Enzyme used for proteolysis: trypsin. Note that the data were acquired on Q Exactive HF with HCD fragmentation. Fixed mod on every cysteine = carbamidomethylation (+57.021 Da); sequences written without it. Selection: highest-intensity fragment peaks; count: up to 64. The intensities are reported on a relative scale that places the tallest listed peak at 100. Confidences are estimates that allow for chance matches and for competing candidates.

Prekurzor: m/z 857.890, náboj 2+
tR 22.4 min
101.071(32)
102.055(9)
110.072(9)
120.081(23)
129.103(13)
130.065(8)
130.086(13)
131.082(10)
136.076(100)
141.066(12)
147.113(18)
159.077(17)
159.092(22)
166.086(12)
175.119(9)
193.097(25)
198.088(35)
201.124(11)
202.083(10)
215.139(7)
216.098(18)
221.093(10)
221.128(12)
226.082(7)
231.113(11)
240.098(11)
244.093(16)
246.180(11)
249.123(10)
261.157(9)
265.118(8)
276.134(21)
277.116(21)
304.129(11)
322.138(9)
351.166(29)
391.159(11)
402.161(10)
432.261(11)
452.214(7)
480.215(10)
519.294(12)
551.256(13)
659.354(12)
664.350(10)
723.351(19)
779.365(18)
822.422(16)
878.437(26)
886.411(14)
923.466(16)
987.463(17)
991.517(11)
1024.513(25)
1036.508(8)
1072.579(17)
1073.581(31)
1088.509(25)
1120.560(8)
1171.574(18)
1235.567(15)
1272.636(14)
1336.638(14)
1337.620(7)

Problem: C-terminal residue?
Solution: Lysine, K.

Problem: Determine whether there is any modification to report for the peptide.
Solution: Yes, this peptide has oxidation on M11.

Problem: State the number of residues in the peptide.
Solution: Length: 15 residues.

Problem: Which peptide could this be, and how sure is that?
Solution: ASGYTFTTYGM[Oxidation]SWVK (99%)

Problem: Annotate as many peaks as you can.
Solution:
* 120.081 = imm F
* 129.103 = y1-H2O
* 130.086 = y1-NH3
* 131.082 = a2
* 136.076 = imm Y
* 141.066 = b2-H2O
* 147.113 = y1
* 159.077 = b2
* 159.092 = imm W
* 193.097 = int(GY-CO)
* 198.088 = b3-H2O
* 216.098 = b3
* 221.093 = int(GY)
* 221.128 = int(TF-CO)
* 231.113 = int(TF-H2O)
* 246.180 = y2
* 249.123 = int(TF)
* 265.118 = int(YT)
* 304.129 = int(GYT-H2O)
* 322.138 = int(GYT)
* 432.261 = y3
* 452.214 = a5
* 480.215 = b5
* 519.294 = y4
* 659.354 = y6-CH4SO
* 723.351 = y6
* 886.411 = y7
* 923.466 = y8-CH4SO
* 987.463 = y8
* 1024.513 = y9-CH4SO
* 1088.509 = y9
* 1171.574 = y10-CH4SO
* 1235.567 = y10
* 1336.638 = y11